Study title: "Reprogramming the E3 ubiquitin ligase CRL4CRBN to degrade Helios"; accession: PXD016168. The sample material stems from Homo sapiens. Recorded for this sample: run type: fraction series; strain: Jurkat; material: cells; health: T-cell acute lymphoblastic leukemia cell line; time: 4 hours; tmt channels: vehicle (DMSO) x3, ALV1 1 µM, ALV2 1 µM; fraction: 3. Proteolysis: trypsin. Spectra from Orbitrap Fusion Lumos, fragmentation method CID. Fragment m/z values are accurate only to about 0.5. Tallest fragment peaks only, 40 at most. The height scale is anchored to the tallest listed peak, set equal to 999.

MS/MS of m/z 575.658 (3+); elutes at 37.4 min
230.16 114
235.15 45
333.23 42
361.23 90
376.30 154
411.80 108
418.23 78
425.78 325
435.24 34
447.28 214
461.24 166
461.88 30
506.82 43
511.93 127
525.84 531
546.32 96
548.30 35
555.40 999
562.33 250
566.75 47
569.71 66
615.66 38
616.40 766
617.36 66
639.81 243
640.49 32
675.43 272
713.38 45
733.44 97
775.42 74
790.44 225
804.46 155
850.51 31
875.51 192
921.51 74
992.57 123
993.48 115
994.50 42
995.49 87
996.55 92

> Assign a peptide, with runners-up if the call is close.
* [+229.1629]-SLGEPHAELDAK[+229.1629] [0.99]

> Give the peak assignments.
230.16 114 unassigned
235.15 45 unassigned
333.23 42 unassigned
361.23 90 unassigned
376.30 154 y1
411.80 108 unassigned
418.23 78 unassigned
425.78 325 b6 2+
435.24 34 unassigned
447.28 214 y2
461.24 166 b7 2+
461.88 30 unassigned
506.82 43 y7 2+
511.93 127 unassigned
525.84 531 b8 2+
546.32 96 y8-H2O 2+
548.30 35 unassigned
555.40 999 y8 2+
562.33 250 y3
566.75 47 unassigned
569.71 66 precursor-H2O 3+
615.66 38 unassigned
616.40 766 b4
617.36 66 b4 iso1
639.81 243 unassigned
640.49 32 unassigned
675.43 272 y4
713.38 45 b5
733.44 97 unassigned
775.42 74 unassigned
790.44 225 unassigned
804.46 155 y5
850.51 31 b6
875.51 192 y6
921.51 74 b7
992.57 123 unassigned
993.48 115 unassigned
994.50 42 unassigned
995.49 87 y7-NH3
996.55 92 unassigned

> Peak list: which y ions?
y1, y2, y3, y4, y5, y6, y7 and y8.

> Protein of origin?
PIH1 domain-containing protein 1 (PIH1D1, Q9NWS0), residues 102 to 113.

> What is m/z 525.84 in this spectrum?
Assignment for m/z 525.84: b8 2+, i.e. the first 8 residues (SLGEPHAE), charge 2+.

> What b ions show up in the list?
b4, b5, b6, b7 and b8.